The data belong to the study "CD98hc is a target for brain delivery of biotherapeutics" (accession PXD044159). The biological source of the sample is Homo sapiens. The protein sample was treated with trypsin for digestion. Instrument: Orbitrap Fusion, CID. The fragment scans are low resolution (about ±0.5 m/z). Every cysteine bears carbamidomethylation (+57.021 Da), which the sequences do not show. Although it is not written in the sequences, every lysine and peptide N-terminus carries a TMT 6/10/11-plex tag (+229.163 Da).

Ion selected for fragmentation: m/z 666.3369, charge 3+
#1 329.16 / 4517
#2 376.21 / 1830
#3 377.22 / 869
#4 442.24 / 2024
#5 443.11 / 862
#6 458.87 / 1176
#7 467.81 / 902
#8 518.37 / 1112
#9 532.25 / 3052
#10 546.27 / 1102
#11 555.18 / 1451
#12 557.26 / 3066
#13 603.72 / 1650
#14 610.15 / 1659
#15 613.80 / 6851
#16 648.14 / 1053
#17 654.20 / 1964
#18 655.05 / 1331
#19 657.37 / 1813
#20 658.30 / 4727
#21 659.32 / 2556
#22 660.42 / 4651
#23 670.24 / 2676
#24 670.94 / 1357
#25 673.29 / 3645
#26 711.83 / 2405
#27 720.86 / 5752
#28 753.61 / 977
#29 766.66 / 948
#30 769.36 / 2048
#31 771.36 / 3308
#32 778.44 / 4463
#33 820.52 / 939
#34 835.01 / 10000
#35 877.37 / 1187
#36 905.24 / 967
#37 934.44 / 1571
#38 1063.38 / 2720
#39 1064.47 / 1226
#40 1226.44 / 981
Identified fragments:
329.16,y3
442.24,y4
458.87,y8-H2O++
467.81,y8++
532.25,b7++
557.26,y5
613.80,b8++
658.30,y6
659.32,y6 M+1
660.42,precursor-H2O+++
670.24,b9++
711.83,b10-H2O++
720.86,b10++
769.36,b11-H2O++
771.36,y7
778.44,b11++
835.01,b12++
877.37,b6
934.44,y8
1063.38,b7
1064.47,b7 M+1
1226.44,b8
Ranking: {"IQDM(+15.99)SGWYLTDLPGR": "99%"}
Modifications: oxidation on M4
Monoisotopic mass: 1995.9927 Da
Precursor mass error: -1.9 ppm
Bonds covered: 7 of 14
Protein match: Laminin subunit alpha-2 (LAMA2, P24043)
Location: 537-551
Species: Homo sapiens
Residues whose order the peaks leave open: I1-G6, P13-R15